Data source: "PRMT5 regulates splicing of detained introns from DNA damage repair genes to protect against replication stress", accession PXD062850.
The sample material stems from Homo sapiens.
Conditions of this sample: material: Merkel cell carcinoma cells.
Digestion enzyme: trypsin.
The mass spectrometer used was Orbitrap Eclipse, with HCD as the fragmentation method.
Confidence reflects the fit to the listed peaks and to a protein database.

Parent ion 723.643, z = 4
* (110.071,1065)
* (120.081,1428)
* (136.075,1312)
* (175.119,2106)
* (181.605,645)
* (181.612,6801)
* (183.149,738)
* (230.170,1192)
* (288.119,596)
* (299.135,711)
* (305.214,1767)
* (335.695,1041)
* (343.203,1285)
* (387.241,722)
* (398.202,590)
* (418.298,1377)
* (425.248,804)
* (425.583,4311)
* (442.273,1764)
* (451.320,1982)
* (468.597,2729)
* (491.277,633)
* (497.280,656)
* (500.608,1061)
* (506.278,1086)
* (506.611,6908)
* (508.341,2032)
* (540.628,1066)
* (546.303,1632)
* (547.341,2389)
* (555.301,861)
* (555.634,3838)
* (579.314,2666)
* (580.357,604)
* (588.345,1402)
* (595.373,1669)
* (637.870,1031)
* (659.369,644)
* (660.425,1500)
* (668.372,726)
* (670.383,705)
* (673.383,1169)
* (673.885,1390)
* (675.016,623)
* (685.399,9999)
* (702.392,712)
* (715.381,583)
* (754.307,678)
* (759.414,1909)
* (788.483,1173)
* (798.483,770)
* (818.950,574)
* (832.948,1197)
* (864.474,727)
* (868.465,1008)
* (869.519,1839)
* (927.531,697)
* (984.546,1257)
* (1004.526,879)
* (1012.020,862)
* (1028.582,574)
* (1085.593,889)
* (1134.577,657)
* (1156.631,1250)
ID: (tmtpro)-HLDGK(tmtpro)DENFAATDAIPSNVLR
Probability: 99%
Competing matches: none
Chemical formula: C114[13C]14H205N31[15N]4O40
Calculated monoisotopic mass: 2890.5434 Da
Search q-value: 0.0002
Precursor neutral mass: 2890.543 Da
Fragment assignments: Imm-H at 110.07, Imm-F at 120.08, y1 at 175.12, int ATD at 288.12, int PSN at 299.14, tag ion at 305.21, b3^2 at 335.70, y6^2 at 343.20, b5^3 at 387.24, int PSNV at 398.20, b6^3 at 425.58, b1 at 442.27, b7^3 at 468.60, b8^3 at 506.61, b9^3 at 555.63, b10^3 at 579.31, b5^2 at 580.36, y5 at 588.35, b6^2 at 637.87, y6-NH3 at 668.37, b3 at 670.38, b13^3 at 675.02, y6 at 685.40, b7^2 at 702.39, b8^2 at 759.41, y7 at 798.48, b9^2 at 832.95, b10^2 at 868.47, y8 at 869.52, y9 at 984.55, b13^2 at 1012.02, y10 at 1085.59, y11 at 1156.63